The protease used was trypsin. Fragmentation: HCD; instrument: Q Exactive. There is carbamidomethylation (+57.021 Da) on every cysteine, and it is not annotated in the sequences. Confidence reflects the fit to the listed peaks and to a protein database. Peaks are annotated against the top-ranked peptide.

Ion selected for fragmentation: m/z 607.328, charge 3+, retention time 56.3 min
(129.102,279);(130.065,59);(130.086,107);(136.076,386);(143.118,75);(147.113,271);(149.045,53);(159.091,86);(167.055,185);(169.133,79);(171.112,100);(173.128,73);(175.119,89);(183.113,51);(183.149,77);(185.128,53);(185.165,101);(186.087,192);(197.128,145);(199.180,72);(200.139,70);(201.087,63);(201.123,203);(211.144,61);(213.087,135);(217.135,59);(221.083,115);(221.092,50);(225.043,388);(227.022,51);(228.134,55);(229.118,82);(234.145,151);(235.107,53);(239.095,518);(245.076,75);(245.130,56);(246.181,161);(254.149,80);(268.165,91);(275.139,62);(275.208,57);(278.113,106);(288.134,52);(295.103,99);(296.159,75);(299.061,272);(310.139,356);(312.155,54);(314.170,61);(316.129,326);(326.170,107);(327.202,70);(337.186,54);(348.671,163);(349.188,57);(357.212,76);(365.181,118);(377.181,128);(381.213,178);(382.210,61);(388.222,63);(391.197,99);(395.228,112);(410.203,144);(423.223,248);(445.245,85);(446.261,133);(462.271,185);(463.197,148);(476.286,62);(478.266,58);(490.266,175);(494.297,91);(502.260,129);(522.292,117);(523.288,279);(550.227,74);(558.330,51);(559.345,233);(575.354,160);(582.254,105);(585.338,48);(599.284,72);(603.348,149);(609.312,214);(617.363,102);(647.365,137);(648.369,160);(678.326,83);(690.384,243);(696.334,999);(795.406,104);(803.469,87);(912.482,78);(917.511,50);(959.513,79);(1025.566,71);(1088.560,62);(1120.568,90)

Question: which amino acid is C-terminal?
Lysine, symbol K.

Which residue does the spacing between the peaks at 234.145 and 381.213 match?
The residue mass of phenylalanine (F) is 147.068, which matches the gap of 147.068.

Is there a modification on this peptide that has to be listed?
Yes, namely dioxidation on W13.

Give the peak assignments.
m/z 129.10: y1-H2O
m/z 130.09: y1-NH3
m/z 136.08: Y immonium
m/z 143.12: a2
m/z 147.11: y1
m/z 159.09: W immonium
m/z 171.11: b2
m/z 234.15: y2
m/z 278.11: int GYG
m/z 310.14: int PPD
m/z 326.17: int PDL
m/z 348.67: y5^2+
m/z 377.18: int GYGV
m/z 381.21: y3
m/z 391.20: b4
m/z 423.22: int LPPD
m/z 462.27: a5
m/z 463.20: int PW[Dioxidation]F
m/z 490.27: b5
m/z 522.29: int PPDLV
m/z 550.23: int PW[Dioxidation]FS
m/z 575.35: a6
m/z 582.25: y4-NH3
m/z 585.34: b6-H2O
m/z 599.28: y4
m/z 603.35: b6
m/z 609.31: y10^2+
m/z 678.33: y5-H2O
m/z 696.33: y5
m/z 795.41: y6
m/z 912.48: b9
m/z 1025.57: b10
m/z 1120.57: y9

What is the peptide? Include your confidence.
* LGYGVLPPDLVPW[Dioxidation]FSK [probable, 90%]

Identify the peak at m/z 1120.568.
m/z 1120.568 is labelled y9, which refers to the last 9 residues (PDLVPWFSK), charge 1+.